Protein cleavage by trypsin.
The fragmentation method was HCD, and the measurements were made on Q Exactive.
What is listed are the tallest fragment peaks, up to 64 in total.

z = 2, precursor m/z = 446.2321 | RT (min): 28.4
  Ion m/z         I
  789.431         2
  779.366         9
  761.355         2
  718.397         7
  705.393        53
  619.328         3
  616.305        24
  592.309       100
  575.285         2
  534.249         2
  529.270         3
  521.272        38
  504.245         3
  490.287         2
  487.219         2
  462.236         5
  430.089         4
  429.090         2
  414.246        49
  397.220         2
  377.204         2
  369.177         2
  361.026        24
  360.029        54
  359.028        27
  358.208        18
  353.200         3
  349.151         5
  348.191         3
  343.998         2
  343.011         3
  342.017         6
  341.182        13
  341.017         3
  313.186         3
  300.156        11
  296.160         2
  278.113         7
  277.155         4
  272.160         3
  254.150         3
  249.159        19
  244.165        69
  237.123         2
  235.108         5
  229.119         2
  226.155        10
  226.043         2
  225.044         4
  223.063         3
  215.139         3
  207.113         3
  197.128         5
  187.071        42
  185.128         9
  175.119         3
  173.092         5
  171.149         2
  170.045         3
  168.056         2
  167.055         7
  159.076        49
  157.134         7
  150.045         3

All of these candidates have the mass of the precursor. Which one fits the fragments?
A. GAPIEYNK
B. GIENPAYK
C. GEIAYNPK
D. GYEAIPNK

Candidate C, GEIAYNPK.

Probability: 0.99
Fragment annotation: 157.13: IA-CO internal; 159.08: a2; 185.13: IA internal; 187.07: b2; 207.11: AY-CO internal; 226.16: y2-H2O; 235.11: AY internal; 244.17: y2; 272.16: a3; 278.11: YN internal; 300.16: b3; 341.18: y3-NH3; 348.19: IAY internal; 349.15: AYN internal; 353.20: y6++; 358.21: y3; 462.24: IAYN internal; 504.25: y4-NH3; 521.27: y4; 575.29: y5-NH3; 592.31: y5; 705.39: y6